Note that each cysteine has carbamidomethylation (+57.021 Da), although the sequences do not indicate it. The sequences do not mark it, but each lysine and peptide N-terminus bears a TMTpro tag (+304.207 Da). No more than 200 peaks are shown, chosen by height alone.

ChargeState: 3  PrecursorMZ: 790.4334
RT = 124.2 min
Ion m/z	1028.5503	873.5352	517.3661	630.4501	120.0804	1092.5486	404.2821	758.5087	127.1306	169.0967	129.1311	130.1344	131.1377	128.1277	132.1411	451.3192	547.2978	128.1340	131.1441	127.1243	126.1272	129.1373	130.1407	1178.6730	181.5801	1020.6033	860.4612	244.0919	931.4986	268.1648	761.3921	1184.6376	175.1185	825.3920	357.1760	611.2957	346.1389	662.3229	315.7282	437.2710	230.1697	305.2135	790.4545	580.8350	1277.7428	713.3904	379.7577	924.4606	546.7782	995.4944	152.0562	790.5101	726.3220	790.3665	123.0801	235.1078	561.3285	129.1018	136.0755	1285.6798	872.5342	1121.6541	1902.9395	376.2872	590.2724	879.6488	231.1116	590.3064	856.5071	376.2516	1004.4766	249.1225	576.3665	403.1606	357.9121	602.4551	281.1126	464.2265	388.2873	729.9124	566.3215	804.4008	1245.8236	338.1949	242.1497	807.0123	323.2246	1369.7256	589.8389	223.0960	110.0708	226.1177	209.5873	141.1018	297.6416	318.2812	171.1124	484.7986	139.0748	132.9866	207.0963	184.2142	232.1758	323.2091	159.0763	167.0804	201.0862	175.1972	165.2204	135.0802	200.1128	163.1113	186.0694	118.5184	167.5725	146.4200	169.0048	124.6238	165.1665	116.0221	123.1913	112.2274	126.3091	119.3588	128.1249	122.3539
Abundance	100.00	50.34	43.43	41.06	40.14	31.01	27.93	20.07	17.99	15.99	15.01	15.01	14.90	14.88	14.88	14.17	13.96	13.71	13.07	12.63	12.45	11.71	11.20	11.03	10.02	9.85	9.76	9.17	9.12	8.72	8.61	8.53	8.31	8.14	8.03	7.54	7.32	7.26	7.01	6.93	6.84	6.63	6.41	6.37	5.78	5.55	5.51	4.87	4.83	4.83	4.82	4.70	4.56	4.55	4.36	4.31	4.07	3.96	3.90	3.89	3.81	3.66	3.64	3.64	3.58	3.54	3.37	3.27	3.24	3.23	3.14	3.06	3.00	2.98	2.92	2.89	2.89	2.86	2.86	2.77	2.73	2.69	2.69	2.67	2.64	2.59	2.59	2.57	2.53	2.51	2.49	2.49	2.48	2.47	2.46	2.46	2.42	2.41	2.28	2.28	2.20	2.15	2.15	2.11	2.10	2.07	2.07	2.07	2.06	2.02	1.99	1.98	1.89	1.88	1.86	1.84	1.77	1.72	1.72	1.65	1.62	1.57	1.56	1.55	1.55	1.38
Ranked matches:
#1 VILQDFTGVPAVVDFAAM(+15.99)R [firm]
Mods: oxidation on M18; Formula: C102[13C]7H174N24[15N]2O30S; Theoretical neutral mass: 2368.2785 Da; Explained intensity: 76%; Bonds covered: 16 of 18; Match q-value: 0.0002; Protein match: Cytoplasmic aconitate hydratase (Aco1, P28271); Observed mass: 2368.278 Da
Peak identities: 175.1185 [y(1)], 464.2265 [y(4)], 611.2957 [y(5)], 726.3220 [y(6)], 825.3920 [y(7)], 924.4606 [y(8)], 995.4944 [y(9)], 1092.5486 [y(10)], 546.7782 [y(10)^2], 404.2821 [b(1)], 517.3661 [b(2)], 630.4501 [b(3)], 758.5087 [b(4)], 873.5352 [b(5)], 1020.6033 [b(6)], 1121.6541 [b(7)], 1178.6730 [b(8)], 1277.7428 [b(9)], 547.2978 [y(5)-CH4SO], 297.6416 [y(5)-NH3^2], 662.3229 [y(6)-CH4SO], 761.3921 [y(7)-CH4SO], 860.4612 [y(8)-CH4SO], 931.4986 [y(9)-CH4SO], 1028.5503 [y(10)-CH4SO], 1184.6376 [y(12)-CH4SO], 1285.6798 [y(13)-CH4SO], 856.5071 [b(5)-NH3], 376.2872 [a(1)], 602.4551 [a(3)], 141.1018 [internal PA-CO], 159.0763 [internal TG], 169.0967 [internal PA], 171.1124 [internal AV], 231.1116 [internal FT-H2O], 242.1497 [internal LQ], 244.0919 [internal QD], 249.1225 [internal FT], 268.1648 [internal VPA], 357.1760 [internal LQD], 120.0804 [immonium F], 305.2135 [cleaved tag], 126.1272 [reporter], 127.1243 [reporter], 127.1306 [reporter], 128.1249 [reporter], 128.1277 [reporter], 128.1340 [reporter], 129.1311 [reporter], 129.1373 [reporter], 130.1344 [reporter], 130.1407 [reporter], 131.1377 [reporter], 131.1441 [reporter], 132.1411 [reporter]

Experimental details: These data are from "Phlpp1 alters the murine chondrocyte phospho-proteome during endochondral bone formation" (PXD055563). This sample is of Mus musculus origin. Conditions of this sample: material: chondrocytes; extract: phosphopeptide enriched (Fe-NTA); fraction: 03. Cleaved with trypsin. Instrument | Orbitrap Fusion Lumos.